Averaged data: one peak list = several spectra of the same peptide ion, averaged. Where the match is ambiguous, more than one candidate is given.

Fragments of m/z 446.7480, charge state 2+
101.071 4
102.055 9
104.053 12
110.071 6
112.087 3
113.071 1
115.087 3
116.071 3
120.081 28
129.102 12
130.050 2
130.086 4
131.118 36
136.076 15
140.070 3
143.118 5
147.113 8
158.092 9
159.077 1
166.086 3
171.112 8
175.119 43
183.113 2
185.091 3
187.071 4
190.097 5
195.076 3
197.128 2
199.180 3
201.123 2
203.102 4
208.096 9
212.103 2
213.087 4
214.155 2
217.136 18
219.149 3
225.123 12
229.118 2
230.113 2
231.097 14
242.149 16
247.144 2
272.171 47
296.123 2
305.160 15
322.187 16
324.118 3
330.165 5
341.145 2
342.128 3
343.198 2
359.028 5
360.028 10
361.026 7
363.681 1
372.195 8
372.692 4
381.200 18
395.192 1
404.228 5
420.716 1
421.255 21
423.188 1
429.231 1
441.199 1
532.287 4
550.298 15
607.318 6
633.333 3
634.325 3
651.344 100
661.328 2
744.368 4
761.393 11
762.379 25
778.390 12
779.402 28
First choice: IQTEVFR
Probability: 99%
Other candidates: nothing close
Share of listed intensity explained: 59%
Cleavages seen: 6 of 6
Labelled peaks:
175.119	y1
322.187	y2
421.255	y3
550.298	y4
651.344	y5
779.402	y6
242.149	b2
343.198	b3
158.092	y1-NH3
305.160	y2-NH3
404.228	y3-NH3
532.287	y4-H2O
633.333	y5-H2O
634.325	y5-NH3
761.393	y6-H2O
762.379	y6-NH3
381.200	y6-H2O^2+
225.123	b2-NH3
214.155	a2
201.123	EV-CO internal
203.102	TE-CO internal
212.103	QT-H2O internal
213.087	TE-H2O internal
219.149	VF-CO internal
229.118	EV internal
230.113	QT internal
231.097	TE internal
247.144	VF internal
330.165	TEV internal
101.071	immonium Q
102.055	immonium E
112.087	immonium R-NH3
120.081	immonium F

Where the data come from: organism=Escherichia coli. The data were collected using HCD fragmentation.